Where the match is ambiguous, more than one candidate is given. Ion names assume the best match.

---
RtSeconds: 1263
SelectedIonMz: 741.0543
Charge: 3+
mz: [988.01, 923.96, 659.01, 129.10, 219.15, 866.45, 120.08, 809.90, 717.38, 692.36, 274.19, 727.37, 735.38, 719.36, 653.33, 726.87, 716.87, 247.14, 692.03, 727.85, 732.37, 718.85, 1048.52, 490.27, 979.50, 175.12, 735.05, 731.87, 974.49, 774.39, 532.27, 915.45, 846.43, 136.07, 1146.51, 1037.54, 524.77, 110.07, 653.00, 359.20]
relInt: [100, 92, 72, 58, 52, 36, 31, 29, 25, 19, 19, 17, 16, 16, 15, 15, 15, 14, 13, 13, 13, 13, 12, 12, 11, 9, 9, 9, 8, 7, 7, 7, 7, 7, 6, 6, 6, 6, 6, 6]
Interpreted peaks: y1 at 175.12, y2 at 274.19, y4 at 532.27, y6 at 717.38, y6++ at 359.20, y7 at 846.43, y9 at 1048.52, y9++ at 524.77, y12++ at 716.87, y13++ at 774.39, y14++ at 809.90, y15++ at 866.45, y16++ at 923.96, y17++ at 988.01, y17+++ at 659.01, y18++ at 1037.54, y18+++ at 692.03, b2 at 247.14, b4 at 490.27, b17++ at 974.49, y16-NH3++ at 915.45, y17-NH3++ at 979.50, a2 at 219.15, precursor-H2O+++ at 735.05, precursor-NH3+++ at 735.38, imm. F at 120.08, y18+++ M+1 at 692.36
Candidate: FVKDIADRLDTTEGKEEVR
Match probability: 99%
Modified residues: none
Elemental formula: C95H157N27O34
Theoretical neutral mass: 2220.1386 Da
Share of listed intensity explained: 77%
Bonds covered: 13 of 18
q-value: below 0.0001
Protein match: von Willebrand factor type A (Amuc_1777, B2UMN9)
Position in protein: 284-302
Measured neutral mass: 2220.141 Da

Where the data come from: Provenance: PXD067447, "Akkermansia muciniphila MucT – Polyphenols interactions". Taxon: Akkermansia muciniphila ATCC BAA-835. Recorded for this sample: strain: MucT (ATCC BAA-835); material: cells; medium: basal medium; treatment: vehicle control; time: 12 h. Peptides were generated by digestion with trypsin. MS instrument: Orbitrap Exploris 480 | fragmentation: HCD.